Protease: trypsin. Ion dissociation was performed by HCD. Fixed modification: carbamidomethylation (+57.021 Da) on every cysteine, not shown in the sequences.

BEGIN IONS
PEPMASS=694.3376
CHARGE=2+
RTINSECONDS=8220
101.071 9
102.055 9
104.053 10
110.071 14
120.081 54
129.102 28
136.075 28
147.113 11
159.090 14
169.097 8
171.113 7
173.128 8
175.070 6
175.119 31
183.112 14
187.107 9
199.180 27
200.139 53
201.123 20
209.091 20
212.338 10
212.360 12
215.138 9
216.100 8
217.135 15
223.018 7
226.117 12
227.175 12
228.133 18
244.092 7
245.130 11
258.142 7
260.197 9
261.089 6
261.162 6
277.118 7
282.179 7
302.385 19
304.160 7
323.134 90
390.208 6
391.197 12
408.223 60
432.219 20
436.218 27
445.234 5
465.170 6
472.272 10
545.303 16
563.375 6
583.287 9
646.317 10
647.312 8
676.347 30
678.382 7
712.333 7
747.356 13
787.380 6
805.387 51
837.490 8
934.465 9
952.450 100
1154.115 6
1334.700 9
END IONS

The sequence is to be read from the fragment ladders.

With a charge of 2+, the precursor at m/z 694.3376 amounts to 1386.661 Da as a neutral molecule.

y ions in order from the C-terminus, measured from water plus a proton (19.018):
y1 175.119: +156.101 = R
y2 304.160: +129.041 = E
y3 432.219: +128.059 = Q
y4 545.303: +113.084 = L/I
y5 676.347: +131.044 = M
y6 805.387: +129.040 = E
y7 952.450: +147.063 = F
Gap from the last y ion to MH+: 435.22 = a stretch of undetermined residues

The b-ion series, read from the N-terminus, with a start of 1.007 (one proton):
b2 209.091: +208.084 = maybe A + H; order not shown
b3 323.134: +114.043 = N
b4 436.218: +113.084 = L/I
b5 583.287: +147.069 = F
b6 712.333: +129.046 = E

Partial sequence: <208.084>NLFEMLQER. Any L could be I.

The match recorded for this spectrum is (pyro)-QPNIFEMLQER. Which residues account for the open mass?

Gap 208.084 -> (pyro)-QP (208.085)
Total: 1386.660 Da calculated, 1386.661 Da from the precursor.

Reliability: 99%
Identified fragments: 175.119 y1, 304.160 y2, 432.219 y3, 545.303 y4, 676.347 y5, 805.387 y6, 952.450 y7, 209.091 b2, 323.134 b3, 436.218 b4, 583.287 b5, 712.333 b6, 787.380 y6-H2O, 408.223 a4, 200.139 internal NI-CO, 217.135 internal ML-CO, 228.133 internal NI, 245.130 internal ML, 261.089 internal EM, 261.162 internal IF, 277.118 internal FE, 390.208 internal IFE, 101.071 immonium Q, 102.055 immonium E, 104.053 immonium M, 120.081 immonium F